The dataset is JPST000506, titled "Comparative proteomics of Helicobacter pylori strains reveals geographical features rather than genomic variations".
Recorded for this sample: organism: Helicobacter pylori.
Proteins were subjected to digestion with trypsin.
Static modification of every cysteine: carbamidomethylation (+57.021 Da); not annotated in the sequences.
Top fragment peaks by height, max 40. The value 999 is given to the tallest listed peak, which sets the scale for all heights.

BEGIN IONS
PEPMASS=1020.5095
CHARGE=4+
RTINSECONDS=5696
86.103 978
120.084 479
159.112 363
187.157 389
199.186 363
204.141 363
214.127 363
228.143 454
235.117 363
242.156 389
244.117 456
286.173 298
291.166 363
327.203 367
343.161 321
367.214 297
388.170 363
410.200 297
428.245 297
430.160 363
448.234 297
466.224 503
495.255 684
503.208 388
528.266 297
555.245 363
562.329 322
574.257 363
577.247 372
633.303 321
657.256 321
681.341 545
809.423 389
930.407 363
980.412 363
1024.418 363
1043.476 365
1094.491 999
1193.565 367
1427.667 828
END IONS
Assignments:
mz,ion
291.17,y3
495.26,y5
681.34,y6
1094.49,y12
1193.57,y13
1427.67,y15
930.41,b9
286.17,int. ATI
327.20,int. INV
Likeliest peptide: ISSVNDAENLLQQAATIINVLTTQNPHVNGGGGAWGFSGK
Confidence in the match: low, 60%
Precursor neutral mass: 4078.009 Da